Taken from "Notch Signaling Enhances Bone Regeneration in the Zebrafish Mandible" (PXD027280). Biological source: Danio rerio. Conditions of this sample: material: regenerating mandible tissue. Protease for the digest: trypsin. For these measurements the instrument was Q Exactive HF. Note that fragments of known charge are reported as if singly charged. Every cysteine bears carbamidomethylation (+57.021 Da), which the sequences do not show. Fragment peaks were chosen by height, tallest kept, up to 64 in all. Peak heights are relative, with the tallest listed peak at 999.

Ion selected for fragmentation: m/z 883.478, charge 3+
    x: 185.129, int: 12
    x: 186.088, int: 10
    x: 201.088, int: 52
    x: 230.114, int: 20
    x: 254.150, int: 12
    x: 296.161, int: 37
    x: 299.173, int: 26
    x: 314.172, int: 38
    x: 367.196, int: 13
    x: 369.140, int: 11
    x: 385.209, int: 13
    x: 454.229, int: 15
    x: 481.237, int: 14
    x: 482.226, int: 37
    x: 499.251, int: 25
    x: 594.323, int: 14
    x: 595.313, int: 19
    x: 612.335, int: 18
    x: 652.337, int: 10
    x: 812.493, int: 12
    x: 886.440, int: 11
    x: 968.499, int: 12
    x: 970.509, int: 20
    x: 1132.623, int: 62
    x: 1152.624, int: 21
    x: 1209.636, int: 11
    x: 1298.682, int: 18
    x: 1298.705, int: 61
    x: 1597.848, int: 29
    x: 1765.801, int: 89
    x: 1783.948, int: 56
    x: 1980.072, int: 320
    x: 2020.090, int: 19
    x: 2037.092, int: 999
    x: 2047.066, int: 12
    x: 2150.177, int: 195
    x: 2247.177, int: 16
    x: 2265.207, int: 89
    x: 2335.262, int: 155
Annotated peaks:
m/z 2037.092: y18
m/z 1980.072: y17
m/z 2150.177: y19
m/z 2335.262: y21
m/z 1132.623: y20++
m/z 1298.705: y10
m/z 1783.948: y15
m/z 201.088: b2
m/z 314.172: b3
m/z 482.226: b5-NH3
m/z 296.161: b3-H2O
m/z 1597.848: y13
m/z 299.173: int LAN
m/z 499.251: b5
m/z 970.509: y7
m/z 595.313: b6-NH3
m/z 612.335: b6
m/z 2247.177: y20-NH3
m/z 594.323: b6-H2O
m/z 481.237: b5-H2O
m/z 385.209: b4
m/z 367.196: b4-H2O
m/z 185.129: int AL
m/z 254.150: int GPV
m/z 186.088: int AN
m/z 652.337: b7-NH3
Plausible peptides:
- EALANIGPVSVAIDATRPQFIFYR: good, 90%
Formula: C122H190N32O34 | Theoretical neutral mass: 2647.4122 Da | Matched intensity: 87% | Backbone bonds with an ion: 10 of 23 | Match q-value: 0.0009 | Source protein: Cathepsin S, ortholog 2, tandem duplicate 2 isoform X1 (ctss2.2, A0A8M3ATF0) | Measured neutral mass: 2647.412 Da | Order not fixed by the main ion series: E1-A2, P8-V9, S10-V11, A12-D14, A15-R17, P18-R24